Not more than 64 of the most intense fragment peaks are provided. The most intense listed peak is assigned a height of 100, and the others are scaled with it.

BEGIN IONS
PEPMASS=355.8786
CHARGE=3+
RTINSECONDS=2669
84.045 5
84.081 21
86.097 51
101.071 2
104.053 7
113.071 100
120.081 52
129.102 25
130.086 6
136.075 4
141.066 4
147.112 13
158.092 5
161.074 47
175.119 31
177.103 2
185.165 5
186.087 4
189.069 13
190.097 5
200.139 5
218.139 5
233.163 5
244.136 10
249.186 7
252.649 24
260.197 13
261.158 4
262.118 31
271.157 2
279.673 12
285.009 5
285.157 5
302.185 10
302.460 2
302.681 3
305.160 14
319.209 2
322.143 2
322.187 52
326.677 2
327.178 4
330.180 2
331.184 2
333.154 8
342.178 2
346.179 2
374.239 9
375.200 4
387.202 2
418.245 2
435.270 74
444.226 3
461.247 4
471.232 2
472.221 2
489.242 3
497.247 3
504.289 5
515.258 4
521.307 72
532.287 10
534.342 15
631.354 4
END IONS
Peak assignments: 175.119 y1 | 322.187 y2 | 435.270 y3 | 218.139 y3++ | 534.342 y4 | 200.139 b2 | 532.287 b5 | 631.354 b6 | 158.092 y1-NH3 | 305.160 y2-NH3 | 418.245 y3-NH3 | 515.258 b5-NH3 | 504.289 a5 | 333.154 int(QGF) | 461.247 int(KQGF) | 84.045 imm(Q-NH3) | 84.081 imm(K-NH3) | 86.097 imm(L/I) | 101.071 imm(Q) | 120.081 imm(F)
Proposed peptides:
* AKQGFVIFR, 99%
Molecular formula: C51H80N14O11
Theoretical neutral mass: 1064.6131 Da
Precursor error: +0.8 ppm
Matched intensity: 43%
Cleavages seen: 5 of 8
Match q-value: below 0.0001
Protein's organism: Nasonia vitripennis
Precursor neutral mass: 1064.614 Da

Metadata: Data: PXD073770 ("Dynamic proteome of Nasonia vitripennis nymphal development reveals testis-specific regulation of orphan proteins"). Source organism: Nasonia vitripennis. The peptides result from digestion with trypsin. The mass spectrometer used for acquisition was Q Exactive HF.